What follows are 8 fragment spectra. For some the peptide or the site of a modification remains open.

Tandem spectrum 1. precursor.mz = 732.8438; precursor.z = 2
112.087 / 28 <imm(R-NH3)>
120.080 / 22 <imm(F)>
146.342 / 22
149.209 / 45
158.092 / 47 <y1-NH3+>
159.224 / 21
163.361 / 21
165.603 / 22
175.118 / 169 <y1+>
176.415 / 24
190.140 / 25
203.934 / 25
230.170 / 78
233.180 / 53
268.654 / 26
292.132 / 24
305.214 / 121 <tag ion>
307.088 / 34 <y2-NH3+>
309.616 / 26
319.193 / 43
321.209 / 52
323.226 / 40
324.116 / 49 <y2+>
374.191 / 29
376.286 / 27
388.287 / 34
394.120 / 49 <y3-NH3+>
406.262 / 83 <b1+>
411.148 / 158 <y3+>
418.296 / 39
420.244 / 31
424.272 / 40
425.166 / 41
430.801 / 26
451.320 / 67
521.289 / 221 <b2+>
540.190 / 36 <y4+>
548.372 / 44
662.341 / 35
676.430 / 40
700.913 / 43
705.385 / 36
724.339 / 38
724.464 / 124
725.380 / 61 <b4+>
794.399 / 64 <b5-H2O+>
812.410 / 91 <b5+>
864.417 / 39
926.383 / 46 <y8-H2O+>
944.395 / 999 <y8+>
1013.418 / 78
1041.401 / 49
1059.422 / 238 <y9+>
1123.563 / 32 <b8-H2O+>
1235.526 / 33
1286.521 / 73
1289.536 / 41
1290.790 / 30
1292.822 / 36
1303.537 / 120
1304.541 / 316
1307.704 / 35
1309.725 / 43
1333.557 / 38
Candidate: [+304.2071]-TN[+0.9840]GFSLESC[+45.9877]R 0.90
Source protein: Calpain-1 catalytic subunit (Capn1, O35350)

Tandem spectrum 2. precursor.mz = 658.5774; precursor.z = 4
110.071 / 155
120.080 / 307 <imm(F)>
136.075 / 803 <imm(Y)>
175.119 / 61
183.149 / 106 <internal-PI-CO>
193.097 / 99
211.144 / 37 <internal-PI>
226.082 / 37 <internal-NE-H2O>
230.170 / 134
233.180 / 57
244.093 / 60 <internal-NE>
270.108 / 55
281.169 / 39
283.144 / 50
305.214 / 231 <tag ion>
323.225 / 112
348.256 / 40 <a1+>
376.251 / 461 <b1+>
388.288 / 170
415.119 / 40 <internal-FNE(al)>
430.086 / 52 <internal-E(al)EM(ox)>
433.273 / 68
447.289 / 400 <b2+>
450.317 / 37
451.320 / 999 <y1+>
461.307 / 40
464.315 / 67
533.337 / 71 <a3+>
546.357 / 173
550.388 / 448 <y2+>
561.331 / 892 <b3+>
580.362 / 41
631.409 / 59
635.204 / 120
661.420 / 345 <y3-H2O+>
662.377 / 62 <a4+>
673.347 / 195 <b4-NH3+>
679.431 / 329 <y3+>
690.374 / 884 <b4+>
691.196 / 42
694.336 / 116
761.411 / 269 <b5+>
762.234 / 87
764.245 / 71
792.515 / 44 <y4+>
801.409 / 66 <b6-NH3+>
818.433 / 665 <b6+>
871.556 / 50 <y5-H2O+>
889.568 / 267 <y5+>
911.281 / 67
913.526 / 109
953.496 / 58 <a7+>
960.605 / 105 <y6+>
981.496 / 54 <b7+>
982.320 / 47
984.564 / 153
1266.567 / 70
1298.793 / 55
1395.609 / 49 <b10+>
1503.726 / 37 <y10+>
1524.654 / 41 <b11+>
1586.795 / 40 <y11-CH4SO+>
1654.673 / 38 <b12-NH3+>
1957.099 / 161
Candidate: (tmtpro)-AANEAGYFNEEM(ox)APIEVK(tmtpro) + an aluminium ion in place of three protons (+23.958 Da) (site open) 0.90
Source protein: 3-ketoacyl-CoA thiolase, mitochondrial (Acaa2, Q8BWT1)

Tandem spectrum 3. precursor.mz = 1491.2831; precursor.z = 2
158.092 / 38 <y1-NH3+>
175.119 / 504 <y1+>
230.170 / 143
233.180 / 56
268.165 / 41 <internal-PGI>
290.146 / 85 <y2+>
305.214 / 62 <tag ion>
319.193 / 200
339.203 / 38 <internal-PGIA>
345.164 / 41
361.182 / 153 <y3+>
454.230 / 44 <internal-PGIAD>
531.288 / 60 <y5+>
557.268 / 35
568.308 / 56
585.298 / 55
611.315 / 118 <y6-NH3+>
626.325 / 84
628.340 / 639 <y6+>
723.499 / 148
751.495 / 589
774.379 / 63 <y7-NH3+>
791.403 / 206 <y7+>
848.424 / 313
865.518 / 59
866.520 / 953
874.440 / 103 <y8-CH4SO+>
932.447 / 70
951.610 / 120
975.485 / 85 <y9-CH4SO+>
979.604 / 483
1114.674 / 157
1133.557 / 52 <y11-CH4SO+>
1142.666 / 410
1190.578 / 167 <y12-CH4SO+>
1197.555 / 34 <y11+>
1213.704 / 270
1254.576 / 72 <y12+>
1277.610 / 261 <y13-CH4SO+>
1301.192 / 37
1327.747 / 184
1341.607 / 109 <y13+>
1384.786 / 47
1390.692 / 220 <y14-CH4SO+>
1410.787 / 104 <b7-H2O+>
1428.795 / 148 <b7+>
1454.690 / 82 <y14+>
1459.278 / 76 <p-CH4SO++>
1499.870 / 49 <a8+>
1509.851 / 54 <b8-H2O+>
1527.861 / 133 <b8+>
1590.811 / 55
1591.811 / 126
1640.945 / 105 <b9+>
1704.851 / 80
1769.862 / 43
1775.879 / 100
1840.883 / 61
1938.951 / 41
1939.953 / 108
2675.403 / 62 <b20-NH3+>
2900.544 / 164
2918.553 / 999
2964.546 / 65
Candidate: (tmtpro)-K(tmtpro)DLYANN(deam)VLSGGTTM(ox)YPGIADR 0.80 or (tmtpro)-K(tmtpro)DLYAN(deam)NVLSGGTTM(ox)YPGIADR 0.15
The doubt is over which residue is modified.

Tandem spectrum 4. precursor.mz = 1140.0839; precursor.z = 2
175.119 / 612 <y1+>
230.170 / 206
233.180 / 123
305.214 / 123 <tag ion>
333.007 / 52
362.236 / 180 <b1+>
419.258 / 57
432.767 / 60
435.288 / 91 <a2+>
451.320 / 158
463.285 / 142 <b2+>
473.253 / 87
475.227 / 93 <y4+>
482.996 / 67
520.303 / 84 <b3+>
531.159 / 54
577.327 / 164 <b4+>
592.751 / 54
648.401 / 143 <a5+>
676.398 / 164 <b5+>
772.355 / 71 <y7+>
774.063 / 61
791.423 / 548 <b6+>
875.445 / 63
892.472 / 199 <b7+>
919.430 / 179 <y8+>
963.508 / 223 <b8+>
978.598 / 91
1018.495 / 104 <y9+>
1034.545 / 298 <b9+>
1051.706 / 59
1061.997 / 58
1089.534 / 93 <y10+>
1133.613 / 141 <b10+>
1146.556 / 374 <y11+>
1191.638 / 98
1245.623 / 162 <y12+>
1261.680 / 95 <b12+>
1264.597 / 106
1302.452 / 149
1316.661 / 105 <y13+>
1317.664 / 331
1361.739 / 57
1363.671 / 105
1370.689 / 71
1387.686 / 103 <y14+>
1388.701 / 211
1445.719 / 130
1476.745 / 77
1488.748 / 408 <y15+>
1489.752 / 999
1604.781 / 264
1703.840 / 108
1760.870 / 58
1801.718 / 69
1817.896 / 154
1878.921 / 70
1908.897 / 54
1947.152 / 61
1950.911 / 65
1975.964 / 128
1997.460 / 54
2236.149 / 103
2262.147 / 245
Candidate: (tmtpro)-GTGGVDTAAVGAVFD(-h2o)ISNADR 0.55 or (tmtpro)-GTGGVDTAAVGAVFDIS(-h2o)NADR 0.30
The doubt is over which residue is modified.
Source protein: Creatine kinase M-type (Ckm, P07310)

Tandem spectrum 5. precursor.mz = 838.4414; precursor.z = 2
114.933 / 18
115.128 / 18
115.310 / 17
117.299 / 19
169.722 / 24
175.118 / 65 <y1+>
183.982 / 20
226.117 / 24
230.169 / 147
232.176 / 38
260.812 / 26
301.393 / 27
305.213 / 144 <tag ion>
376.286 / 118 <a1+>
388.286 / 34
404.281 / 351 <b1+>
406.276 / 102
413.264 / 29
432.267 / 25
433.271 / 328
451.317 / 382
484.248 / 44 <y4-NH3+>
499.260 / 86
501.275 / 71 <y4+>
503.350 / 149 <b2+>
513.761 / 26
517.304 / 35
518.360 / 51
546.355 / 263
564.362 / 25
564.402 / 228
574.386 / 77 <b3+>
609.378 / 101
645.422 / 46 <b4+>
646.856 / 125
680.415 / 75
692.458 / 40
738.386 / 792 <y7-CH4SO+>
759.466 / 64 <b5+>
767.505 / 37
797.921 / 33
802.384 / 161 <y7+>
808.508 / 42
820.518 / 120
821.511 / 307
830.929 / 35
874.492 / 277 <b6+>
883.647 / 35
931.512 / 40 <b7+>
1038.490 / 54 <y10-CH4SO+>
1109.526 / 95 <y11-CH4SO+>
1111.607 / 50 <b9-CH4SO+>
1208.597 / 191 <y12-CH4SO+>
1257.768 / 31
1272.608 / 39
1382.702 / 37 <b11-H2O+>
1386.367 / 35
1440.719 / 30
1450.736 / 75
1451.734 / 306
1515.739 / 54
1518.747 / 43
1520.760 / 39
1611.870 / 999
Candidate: (tmtpro)-VVAANDGPM(ox)PQTR 0.85 or (tmtpro)-VVAANDGP(ox)MPQTR 0.15
The doubt is over which residue is modified.
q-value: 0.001
Source protein: Elongation factor Tu, mitochondrial (Tufm, Q8BFR5)

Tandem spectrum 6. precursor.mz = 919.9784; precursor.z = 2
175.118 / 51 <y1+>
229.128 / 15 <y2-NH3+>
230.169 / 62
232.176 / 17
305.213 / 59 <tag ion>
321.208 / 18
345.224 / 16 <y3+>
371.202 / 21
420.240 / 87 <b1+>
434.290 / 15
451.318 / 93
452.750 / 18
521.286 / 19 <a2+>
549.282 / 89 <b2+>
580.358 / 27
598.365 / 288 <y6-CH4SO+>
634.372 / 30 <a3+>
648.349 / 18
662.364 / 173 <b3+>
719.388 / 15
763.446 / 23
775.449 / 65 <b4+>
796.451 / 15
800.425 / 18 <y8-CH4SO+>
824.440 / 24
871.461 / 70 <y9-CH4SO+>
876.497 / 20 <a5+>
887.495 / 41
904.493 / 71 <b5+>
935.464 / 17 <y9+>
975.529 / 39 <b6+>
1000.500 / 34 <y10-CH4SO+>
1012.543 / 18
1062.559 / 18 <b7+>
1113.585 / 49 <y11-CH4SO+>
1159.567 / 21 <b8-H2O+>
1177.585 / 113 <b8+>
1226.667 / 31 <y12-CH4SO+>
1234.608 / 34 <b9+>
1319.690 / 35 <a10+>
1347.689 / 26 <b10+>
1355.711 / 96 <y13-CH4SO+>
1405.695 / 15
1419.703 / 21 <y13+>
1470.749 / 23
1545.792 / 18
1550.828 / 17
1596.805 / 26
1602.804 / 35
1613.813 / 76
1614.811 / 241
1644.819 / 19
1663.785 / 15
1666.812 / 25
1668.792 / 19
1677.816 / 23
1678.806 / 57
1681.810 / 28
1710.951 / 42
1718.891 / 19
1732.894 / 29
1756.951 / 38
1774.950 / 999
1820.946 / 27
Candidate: (tmtpro)-DEILEASDGIM(ox)VAR 0.99
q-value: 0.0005
Source protein: Pyruvate kinase PKM (Pkm, P52480)

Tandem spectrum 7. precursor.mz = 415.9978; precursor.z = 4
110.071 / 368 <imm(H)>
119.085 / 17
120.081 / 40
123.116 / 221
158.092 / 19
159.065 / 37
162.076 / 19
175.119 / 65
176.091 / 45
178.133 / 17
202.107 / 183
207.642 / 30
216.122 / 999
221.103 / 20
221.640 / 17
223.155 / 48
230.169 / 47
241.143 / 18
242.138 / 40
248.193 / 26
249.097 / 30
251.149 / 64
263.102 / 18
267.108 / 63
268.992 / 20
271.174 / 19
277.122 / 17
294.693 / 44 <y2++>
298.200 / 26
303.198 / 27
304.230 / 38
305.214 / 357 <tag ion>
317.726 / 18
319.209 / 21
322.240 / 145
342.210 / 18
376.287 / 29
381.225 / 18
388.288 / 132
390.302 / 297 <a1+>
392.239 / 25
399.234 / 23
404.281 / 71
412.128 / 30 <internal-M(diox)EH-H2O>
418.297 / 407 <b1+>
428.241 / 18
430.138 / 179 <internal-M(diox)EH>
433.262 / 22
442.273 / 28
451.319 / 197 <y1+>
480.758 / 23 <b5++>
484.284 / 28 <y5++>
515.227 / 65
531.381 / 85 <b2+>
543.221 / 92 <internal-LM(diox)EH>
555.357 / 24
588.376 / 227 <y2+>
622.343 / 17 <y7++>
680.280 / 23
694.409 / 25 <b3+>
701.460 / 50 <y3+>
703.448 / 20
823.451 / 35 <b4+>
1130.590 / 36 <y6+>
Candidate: (tmtpro)-ILM(diox)EHIHK(tmtpro) 0.90
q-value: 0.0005
Source protein: Large ribosomal subunit protein eL19 (Rpl19, P84099)

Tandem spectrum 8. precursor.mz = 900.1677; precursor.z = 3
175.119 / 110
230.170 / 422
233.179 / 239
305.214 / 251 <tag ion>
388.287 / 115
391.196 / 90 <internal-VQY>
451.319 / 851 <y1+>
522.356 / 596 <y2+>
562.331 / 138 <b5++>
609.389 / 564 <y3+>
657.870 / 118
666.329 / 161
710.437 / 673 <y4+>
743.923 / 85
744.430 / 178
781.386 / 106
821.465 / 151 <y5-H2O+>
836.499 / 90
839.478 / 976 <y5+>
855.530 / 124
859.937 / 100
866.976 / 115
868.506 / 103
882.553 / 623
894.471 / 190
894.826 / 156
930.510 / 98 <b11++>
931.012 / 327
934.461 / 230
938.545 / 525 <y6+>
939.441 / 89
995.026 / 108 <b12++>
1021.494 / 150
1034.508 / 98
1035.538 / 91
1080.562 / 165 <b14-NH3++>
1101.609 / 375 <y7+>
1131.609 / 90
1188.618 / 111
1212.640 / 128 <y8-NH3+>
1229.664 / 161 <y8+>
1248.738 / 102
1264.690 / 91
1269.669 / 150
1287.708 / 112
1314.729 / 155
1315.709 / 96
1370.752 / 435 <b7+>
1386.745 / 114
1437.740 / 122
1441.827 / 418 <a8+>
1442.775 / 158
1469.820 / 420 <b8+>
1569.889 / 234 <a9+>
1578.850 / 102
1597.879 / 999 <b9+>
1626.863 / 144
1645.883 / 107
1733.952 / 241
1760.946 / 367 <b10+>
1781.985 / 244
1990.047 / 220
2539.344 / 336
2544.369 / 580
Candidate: (tmtpro)-GK(tmtpro)AEEW(kyn)GVQYVETSAK(tmtpro) 0.85
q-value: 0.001
Source protein: Ras-related protein Ral-B (Ralb, Q9JIW9)

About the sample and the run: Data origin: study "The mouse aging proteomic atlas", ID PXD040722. The sample was sourced from Mus musculus. Protein cleavage by trypsin. The spectra were recorded on Orbitrap Fusion Lumos.